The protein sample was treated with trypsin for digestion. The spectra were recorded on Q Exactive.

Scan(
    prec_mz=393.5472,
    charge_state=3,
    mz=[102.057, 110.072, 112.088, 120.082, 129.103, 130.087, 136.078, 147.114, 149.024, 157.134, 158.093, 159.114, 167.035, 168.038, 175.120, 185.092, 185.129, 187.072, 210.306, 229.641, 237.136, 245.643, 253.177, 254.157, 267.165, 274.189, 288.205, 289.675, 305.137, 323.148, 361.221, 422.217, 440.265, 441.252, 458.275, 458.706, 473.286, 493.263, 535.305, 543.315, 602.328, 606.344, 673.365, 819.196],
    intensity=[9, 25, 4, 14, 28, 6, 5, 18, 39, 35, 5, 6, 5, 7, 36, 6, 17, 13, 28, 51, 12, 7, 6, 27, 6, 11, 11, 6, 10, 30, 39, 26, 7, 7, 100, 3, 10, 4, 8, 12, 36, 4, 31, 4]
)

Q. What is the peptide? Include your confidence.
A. GQHVIADPSVR
Probability: 99%
Not ruled out: none

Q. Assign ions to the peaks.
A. y1 = 175.120, y2 = 274.189, y3 = 361.221, y4 = 458.275, y4²⁺ = 229.641, b3 = 323.148, b4 = 422.217, b5 = 535.305, b6 = 606.344, y4-H2O = 440.265, y4-NH3 = 441.252, b3-H2O = 305.137, a2 = 158.093, internal IA-CO = 157.134, internal PS = 185.092, internal IA = 185.129, internal AD = 187.072, internal HV = 237.136, immonium H = 110.072, immonium R-NH3 = 112.088

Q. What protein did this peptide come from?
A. Glycine--tRNA ligase beta subunit (glyS, P54381), residues 209 to 219.

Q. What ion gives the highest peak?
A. The peak at m/z 458.275 comes from y4, that is, the last 4 residues (PSVR), charge 1+.

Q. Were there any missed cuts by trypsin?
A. No, none.